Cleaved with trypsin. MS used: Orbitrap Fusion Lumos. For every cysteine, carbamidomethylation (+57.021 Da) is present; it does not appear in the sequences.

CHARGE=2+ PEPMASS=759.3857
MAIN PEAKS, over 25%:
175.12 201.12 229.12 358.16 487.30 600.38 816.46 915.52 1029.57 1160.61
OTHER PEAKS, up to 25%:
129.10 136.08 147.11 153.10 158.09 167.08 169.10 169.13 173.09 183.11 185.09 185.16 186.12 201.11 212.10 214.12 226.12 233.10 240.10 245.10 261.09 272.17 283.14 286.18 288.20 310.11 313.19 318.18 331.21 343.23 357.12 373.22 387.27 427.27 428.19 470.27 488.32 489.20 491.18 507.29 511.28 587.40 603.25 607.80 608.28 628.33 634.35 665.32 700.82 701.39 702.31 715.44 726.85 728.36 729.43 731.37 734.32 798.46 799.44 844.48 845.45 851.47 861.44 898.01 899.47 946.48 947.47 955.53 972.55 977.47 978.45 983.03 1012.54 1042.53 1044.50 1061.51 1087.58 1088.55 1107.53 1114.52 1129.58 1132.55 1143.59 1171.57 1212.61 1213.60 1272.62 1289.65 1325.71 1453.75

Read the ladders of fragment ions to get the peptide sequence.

Since the precursor at m/z 759.3857 has charge 2+, its neutral mass is 1516.757 Da.

Here is the y series, read from the C-terminus and starting from water plus a proton (19.018):
y1 175.12: +156.10 = R
y ion 487.30: +312.18 = residues left unassigned
y ion 600.38: +113.08 = L/I
y ion 729.43: +129.05 = E
y ion 816.46: +87.03 = S
y ion 915.52: +99.06 = V
y ion 1029.57: +114.05 = N
y ion 1160.61: +131.04 = M
y ion 1289.65: +129.04 = E
Difference between MH+ and the last y ion: 228.11 = a gap that could be D + L/I, or E + V

b ions, from the N-terminus, starting at a proton (1.007):
b2 229.12: +228.11 = a gap that could be D + L/I, or E + V, or M + P
b3 358.16: +129.04 = E
b4 489.20: +131.04 = M
b5 603.25: +114.05 = N
b6 702.31: +99.06 = V

Putting the steps together: [gap 228.11]EMNVSEL[gap 312.18]R. This is not a full sequence. Read L as L or I.

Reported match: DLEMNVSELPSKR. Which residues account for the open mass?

Gap 228.11 -> DL (228.111)
Gap 312.18 -> PSK (312.180)
The peptide's calculated mass is 1516.756 Da.

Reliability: near certain, 99%
Labelled peaks:
158.09 → y1-NH3
167.08 → int PS-H2O
175.12 → y1
185.09 → int PS
186.12 → int NV-CO
201.12 → a2
214.12 → int NV
229.12 → b2
233.10 → int EM-CO
261.09 → int EM
313.19 → int PSK
358.16 → b3
373.22 → y3-NH3
470.27 → y4-NH3
487.30 → y4
489.20 → b4
600.38 → y5
603.25 → b5
702.31 → b6
729.43 → y6
799.44 → y7-NH3
816.46 → y7
915.52 → y8
1012.54 → y9-NH3
1029.57 → y9
1143.59 → y10-NH3
1160.61 → y10
1272.62 → y11-NH3
1289.65 → y11